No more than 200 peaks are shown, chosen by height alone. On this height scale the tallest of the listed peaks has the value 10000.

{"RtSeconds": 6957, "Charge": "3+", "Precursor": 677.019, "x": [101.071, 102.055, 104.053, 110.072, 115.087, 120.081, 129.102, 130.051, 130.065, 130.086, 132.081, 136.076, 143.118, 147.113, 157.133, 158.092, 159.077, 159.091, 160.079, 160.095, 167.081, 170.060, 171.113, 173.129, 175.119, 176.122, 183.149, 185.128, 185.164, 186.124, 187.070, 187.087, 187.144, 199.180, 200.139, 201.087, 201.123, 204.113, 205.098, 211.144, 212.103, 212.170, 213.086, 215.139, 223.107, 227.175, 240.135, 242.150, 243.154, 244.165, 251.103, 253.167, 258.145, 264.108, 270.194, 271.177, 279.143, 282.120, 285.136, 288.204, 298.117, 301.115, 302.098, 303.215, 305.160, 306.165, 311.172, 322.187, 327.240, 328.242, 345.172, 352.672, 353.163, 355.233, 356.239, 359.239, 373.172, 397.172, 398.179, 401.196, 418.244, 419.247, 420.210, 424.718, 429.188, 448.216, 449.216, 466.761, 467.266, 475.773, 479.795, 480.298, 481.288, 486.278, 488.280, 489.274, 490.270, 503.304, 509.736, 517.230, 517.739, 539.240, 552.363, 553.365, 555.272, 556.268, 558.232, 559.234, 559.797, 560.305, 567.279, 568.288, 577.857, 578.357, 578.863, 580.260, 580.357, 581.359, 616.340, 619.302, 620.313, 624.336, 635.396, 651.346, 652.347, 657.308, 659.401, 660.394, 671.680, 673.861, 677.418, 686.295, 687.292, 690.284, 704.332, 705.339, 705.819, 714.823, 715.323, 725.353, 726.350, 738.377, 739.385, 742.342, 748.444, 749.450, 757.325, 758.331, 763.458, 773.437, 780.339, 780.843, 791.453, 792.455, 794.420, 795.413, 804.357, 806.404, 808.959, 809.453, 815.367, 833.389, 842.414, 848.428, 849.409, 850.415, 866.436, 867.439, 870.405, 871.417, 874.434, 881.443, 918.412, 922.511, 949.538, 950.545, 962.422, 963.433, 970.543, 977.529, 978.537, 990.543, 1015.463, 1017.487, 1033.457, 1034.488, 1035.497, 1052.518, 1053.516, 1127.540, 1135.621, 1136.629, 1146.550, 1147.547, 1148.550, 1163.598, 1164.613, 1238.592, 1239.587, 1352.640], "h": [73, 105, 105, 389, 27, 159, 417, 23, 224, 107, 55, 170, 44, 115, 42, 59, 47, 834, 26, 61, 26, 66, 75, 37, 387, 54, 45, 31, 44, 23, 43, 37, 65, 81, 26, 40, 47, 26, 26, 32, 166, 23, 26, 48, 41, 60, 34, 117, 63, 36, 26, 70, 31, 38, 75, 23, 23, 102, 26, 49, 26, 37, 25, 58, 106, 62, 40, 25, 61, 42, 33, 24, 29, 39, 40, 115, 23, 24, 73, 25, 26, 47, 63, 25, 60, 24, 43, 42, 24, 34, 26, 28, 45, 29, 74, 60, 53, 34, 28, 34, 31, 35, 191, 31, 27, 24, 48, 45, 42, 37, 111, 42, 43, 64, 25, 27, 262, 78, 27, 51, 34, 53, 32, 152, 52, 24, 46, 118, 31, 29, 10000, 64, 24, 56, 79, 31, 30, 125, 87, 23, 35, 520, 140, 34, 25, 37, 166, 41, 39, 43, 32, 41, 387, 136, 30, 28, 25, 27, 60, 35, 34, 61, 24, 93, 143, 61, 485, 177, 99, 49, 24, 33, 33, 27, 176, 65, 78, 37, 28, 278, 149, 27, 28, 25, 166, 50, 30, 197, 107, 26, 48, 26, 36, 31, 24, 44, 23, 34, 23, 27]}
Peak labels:
W immonium	159.091
y6+	738.377
y7+	866.436
b7+	791.453
y1+	175.119
b8+	977.529
b5+	580.357
y8+	1052.518
a5+	552.363
y7+ iso1	867.439
a8+	949.538
Y immonium	136.076
internal-PN	212.103
y5+	651.346
b8+ iso1	978.537
y7-NH3+	849.409
y6+ iso1	739.385
b7+ iso1	792.455
y3+	359.239
y8+ iso1	1053.516
E immonium	102.055
y7-H2O+	848.428
b5+ iso1	581.359
b2+	270.194
y4+	488.280
Q immonium	101.071
internal-PNW	398.179
b2-NH3+	253.167
a8+ iso1	950.545
y7-NH3+ iso1	850.415
W immonium iso1	160.095
b8++	489.274
y1-NH3+	158.092
y1+ iso1	176.122
y5+ iso1	652.347
y2+	288.204
b6-H2O+	659.401
b4+	481.288
b7-H2O+	773.437
internal-AL-CO	157.133
internal-SY-CO	223.107
internal-EA	201.087
internal-PNV	311.172
a7+	763.458
y9+	1238.592
a5+ iso1	553.365
internal-AL	185.128
y10+	1352.640
internal-SY	251.103
y7-H2O++	424.718
y9+ iso1	1239.587
y2-NH3+	271.177
y11++	725.353
Interpretation: LRPNVPNWWQSYEALR
Match probability: 0.99
Modified residues: none
Explained intensity: 28%
Source protein: Activin receptor type-1B (Acvr1b, Q61271)
Order not fixed by the main ion series: L1-R2, P3-N4
Another precursor seems to contribute: SGHFEQAIKEGEDMIAEEHFGSEK/4 at m/z 677.06, with y1+ 147.113, b3+ 282.120, y4+ 420.210, b4+ 429.188, b5+ 558.232, y5+ 567.279, y6+ 704.332, b7+ 757.325, b8+ 870.405, y8+ 962.422, y9+ 1033.457, y10+ 1146.550

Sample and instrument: The biological material was derived from Mus musculus. Protein digestion was performed with trypsin.